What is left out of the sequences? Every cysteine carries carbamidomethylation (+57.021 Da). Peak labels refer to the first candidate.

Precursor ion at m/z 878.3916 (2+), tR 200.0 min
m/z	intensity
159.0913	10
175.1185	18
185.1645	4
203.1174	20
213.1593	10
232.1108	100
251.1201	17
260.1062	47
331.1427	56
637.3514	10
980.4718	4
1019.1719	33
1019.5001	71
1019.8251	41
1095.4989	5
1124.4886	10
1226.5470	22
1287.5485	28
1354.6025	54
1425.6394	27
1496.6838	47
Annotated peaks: 232.1108 = a2+; 331.1427 = b3+; 1354.6025 = y11+; 260.1062 = b2+; 1496.6838 = y13+; 1425.6394 = y12+; 1226.5470 = y9+; 175.1185 = y1+; 637.3514 = y4+; 159.0913 = imm. W; 1095.4989 = y8+; 980.4718 = y7+
Potential peptides:
1. CVAAGAMDLDDYWLR | 99%
Mods: only the fixed ones
Molecular formula: C76H114N20O24S2
Intensity explained: 63%
Backbone bonds with an ion: 8 of 14
Protein: Probable biofilm formation methyltransferase WspC (wspC, Q88MS8)
Measured neutral mass: 1754.769 Da
Order not shown by the fragments: C1-V2, G5-A6, L9-D11, Y12-L14

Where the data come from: Sample: Pseudomonas putida KT2440. Sample details: strain: PaW85 (KT2440 isogenic); material: whole cells; genotype: rluA deletion; medium: M9 glucose + casamino acids; time: mid-log phase. Proteins were subjected to digestion with trypsin. Instrument of acquisition: LTQ Orbitrap XL.